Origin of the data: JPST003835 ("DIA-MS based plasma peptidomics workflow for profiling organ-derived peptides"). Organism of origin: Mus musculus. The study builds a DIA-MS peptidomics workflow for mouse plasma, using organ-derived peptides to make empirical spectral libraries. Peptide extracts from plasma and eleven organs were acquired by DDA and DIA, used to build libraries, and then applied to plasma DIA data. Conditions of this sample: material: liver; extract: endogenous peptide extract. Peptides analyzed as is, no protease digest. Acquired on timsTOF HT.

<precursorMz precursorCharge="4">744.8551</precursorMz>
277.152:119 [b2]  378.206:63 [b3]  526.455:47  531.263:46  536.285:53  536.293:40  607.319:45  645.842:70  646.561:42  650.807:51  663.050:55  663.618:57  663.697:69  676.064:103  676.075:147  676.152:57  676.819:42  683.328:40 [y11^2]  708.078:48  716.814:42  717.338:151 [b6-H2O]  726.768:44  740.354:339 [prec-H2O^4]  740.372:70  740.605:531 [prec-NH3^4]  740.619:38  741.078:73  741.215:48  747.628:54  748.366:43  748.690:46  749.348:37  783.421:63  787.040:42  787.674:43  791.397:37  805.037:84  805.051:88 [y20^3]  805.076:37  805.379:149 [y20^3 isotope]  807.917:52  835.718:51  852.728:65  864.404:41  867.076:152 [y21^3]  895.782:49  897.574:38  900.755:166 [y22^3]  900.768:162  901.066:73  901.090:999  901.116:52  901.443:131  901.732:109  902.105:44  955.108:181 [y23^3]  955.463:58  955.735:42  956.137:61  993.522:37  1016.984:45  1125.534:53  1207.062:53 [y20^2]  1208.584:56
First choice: IYTWGNQEFEQSKRKNPAMYENDK
Probability correct: 60%
Competing matches: another sequence or form 40%